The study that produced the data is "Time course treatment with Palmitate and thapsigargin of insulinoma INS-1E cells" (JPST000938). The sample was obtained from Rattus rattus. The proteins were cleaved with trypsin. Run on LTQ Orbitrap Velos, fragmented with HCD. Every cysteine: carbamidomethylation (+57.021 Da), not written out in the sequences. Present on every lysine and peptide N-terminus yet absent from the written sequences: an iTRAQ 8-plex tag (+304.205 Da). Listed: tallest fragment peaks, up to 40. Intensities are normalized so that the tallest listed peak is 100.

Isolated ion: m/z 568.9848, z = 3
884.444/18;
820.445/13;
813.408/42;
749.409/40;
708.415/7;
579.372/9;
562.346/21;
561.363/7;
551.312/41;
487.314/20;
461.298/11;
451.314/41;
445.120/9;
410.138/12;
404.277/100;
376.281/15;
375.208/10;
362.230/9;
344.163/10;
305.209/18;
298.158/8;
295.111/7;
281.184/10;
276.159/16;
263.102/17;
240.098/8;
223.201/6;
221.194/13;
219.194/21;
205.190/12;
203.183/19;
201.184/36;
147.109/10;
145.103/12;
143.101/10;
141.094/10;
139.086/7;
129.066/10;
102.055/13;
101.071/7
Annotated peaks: 451.314 (y1 +K), 579.372 (y2 +Q), 708.415 (y3 +E), 404.277 (b1 +V), 551.312 (b2 +M(ox)), 813.408 (b4 +FD), 884.444 (b5 +A), 561.363 (y2-18), 562.346 (y2-17), 487.314 (b2-64), 749.409 (b4-64), 820.445 (b5-64), 376.281 (a1), 263.102 (int FD), 295.111 (int M(ox)F), 410.138 (int M(ox)FD), 101.071 (Q immonium), 102.055 (E immonium), 305.209 (tag ion)
Rank 1: VM(ox)FDALEQK (confidence 99%)
Mods: oxidation on M2 | Elemental formula: C62[13C]14H125N17[15N]2O22S | Theoretical neutral mass: 1703.9378 Da | Share of listed intensity explained: 63% | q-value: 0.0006 | Measured neutral mass: 1703.933 Da